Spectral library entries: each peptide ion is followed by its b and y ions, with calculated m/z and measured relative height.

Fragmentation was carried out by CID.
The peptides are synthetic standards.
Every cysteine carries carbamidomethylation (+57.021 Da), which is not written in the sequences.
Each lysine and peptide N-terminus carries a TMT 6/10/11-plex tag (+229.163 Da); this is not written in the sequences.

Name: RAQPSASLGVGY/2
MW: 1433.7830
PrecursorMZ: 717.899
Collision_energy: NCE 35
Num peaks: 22
239.103 3 y(2)
338.171 1 y(3)
386.271 3 b(1)
395.193 1 y(4)
420.748 3 b(6)++
457.308 2 b(2)
464.264 13 b(7)++
508.277 2 y(5)
520.806 15 b(8)++
549.317 100 b(9)++
585.367 24 b(3)
595.309 1 y(6)
598.851 69 b(10)++
627.362 51 b(11)++
769.452 2 b(5)
840.489 7 b(6)
850.430 9 y(9)
927.521 8 b(7)
1040.605 11 b(8)
1097.626 19 b(9)
1196.695 4 b(10)
1253.716 1 b(11)

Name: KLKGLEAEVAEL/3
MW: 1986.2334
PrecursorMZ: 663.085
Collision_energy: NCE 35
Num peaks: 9
529.389 4 b(3)++
614.441 8 b(5)++
631.330 12 y(6)
678.963 12 b(6)++
714.481 12 b(7)++
779.003 100 b(8)++
828.537 100 b(9)++
864.055 69 b(10)++
928.577 54 b(11)++

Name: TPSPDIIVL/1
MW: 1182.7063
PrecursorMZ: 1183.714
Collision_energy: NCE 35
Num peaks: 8
331.218 2 b(1)
515.303 11 b(3)
669.418 4 y(6)
727.382 100 b(5)
840.466 50 b(6)
853.503 25 y(8)
953.551 81 b(7)
1052.619 87 b(8)

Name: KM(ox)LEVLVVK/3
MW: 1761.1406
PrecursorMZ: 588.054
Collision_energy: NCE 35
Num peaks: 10
376.276 40 y(1)
475.344 100 y(2)
488.799 80 b(4)++
538.333 80 b(5)++
574.413 80 y(3)
594.875 60 b(6)++
644.409 100 b(7)++
687.497 60 y(4)
693.943 20 b(8)++
786.565 40 y(5)

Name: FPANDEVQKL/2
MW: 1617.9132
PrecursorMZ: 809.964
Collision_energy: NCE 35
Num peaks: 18
377.239 41 b(1)
474.291 2 b(2)
489.360 10 y(2)
545.328 3 b(3)
617.418 13 y(3)
621.848 15 y(9)++
659.371 4 b(4)
716.487 14 y(4)
744.417 43 b(9)++
774.398 35 b(5)
845.529 36 y(5)
903.441 10 b(6)
960.556 7 y(6)
1002.509 7 b(7)
1074.599 7 y(7)
1130.568 8 b(8)
1145.636 4 y(8)
1242.689 100 y(9)

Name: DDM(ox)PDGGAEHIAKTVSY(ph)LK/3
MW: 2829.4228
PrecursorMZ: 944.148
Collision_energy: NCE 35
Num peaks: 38
345.197 10 b(1)
376.276 18 y(1)
459.749 2 y(5)++
460.224 37 b(2)
489.360 8 y(2)
607.260 5 b(3)
635.764 4 b(10)++
688.901 3 y(7)++
692.306 3 b(11)++
704.312 1 b(4)
724.420 16 y(8)++
727.825 2 b(12)++
732.389 9 y(3)
780.962 8 y(9)++
819.422 48 y(4)
849.491 21 y(10)++
876.361 3 b(6)
906.454 38 b(13)++
914.013 21 y(11)++
918.490 66 y(5)
949.531 5 y(12)++
956.977 2 b(14)++
978.042 2 y(13)++
1004.419 3 b(8)
1006.512 100 b(15)++
1019.538 14 y(6)
1064.066 15 y(15)++
1112.593 14 y(16)++
1133.462 7 b(9)
1171.542 3 b(17)++
1186.110 20 y(17)++
1243.624 9 y(18)++
1270.521 7 b(10)
1376.796 2 y(7)
1383.605 2 b(11)
1447.833 3 y(8)
1454.642 1 b(12)
1560.917 1 y(9)